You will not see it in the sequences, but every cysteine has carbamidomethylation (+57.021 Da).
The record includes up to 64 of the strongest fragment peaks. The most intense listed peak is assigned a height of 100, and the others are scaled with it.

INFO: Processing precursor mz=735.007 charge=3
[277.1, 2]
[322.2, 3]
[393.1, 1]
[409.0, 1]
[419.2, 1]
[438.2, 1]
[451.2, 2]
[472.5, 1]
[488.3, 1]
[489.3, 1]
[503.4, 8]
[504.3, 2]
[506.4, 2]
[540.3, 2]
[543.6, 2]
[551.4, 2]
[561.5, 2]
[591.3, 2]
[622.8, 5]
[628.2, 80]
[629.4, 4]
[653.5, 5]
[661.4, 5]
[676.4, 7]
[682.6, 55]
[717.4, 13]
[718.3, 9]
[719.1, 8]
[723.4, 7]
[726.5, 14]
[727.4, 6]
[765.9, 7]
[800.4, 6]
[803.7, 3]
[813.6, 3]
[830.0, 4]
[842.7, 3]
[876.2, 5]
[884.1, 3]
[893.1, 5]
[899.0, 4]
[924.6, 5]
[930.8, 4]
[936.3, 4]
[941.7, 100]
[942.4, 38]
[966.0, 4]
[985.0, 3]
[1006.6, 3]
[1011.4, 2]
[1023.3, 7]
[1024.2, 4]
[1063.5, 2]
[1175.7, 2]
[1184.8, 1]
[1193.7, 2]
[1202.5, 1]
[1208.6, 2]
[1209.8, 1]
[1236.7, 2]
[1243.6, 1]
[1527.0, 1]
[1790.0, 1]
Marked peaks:
| m/z | ion |
|---|---|
| 419.2 | b4 |
| 628.2 | y14³⁺ or b15³⁺ |
| 682.6 | y10²⁺ |
| 717.4 | b12²⁺ |
| 893.1 | y13²⁺ |
| 941.7 | y14²⁺ or b15²⁺ |
| 985.0 | y15²⁺ |
Peptide call: YASPEMCFVFSDRYKFR [high]
Elemental formula: C101H143N25O27S2; Share of listed intensity explained: 53%; Bond coverage: 4 of 16; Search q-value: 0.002; Stretches of unproven order: Y1-A2, S3-P4, E5-C7, F8-D12, R13-R17

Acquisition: The digestion used trypsin. Instrument = LTQ Orbitrap Velos. Low-resolution MS/MS; allow 0.5 m/z on fragment masses.